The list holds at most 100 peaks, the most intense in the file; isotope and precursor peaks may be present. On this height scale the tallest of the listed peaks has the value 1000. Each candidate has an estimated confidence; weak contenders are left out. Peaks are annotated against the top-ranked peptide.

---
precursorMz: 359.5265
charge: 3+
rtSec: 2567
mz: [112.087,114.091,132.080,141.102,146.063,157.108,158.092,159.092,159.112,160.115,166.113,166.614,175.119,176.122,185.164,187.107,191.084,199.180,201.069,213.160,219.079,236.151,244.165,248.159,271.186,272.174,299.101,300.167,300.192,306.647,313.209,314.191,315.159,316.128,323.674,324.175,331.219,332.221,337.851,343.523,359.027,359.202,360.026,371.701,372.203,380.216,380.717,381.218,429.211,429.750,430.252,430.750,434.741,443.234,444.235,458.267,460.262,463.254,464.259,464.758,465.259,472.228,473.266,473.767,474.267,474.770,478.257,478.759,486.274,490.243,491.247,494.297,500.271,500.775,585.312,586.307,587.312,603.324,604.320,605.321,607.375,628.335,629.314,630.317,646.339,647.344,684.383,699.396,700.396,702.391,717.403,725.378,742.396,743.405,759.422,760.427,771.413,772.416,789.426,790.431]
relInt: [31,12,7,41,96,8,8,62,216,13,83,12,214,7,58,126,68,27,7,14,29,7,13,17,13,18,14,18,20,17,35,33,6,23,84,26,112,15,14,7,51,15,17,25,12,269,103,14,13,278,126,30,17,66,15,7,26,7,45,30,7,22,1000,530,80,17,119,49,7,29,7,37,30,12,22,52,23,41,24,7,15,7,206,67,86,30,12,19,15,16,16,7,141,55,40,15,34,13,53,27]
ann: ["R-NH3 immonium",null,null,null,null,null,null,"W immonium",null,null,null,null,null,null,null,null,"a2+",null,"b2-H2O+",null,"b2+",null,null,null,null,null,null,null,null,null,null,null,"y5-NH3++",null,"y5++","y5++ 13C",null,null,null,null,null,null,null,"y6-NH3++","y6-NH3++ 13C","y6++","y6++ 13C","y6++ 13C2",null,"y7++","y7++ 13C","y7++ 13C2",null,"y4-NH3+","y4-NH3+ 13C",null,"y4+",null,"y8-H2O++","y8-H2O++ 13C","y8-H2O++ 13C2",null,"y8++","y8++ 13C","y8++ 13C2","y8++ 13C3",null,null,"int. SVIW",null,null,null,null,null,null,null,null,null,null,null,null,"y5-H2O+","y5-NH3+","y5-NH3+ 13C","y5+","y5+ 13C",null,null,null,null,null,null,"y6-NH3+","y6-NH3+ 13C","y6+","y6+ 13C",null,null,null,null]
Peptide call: MSVIWERGV
Certainty: favoured, 80%

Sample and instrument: Material from Homo sapiens was analysed. Fragmented by HCD.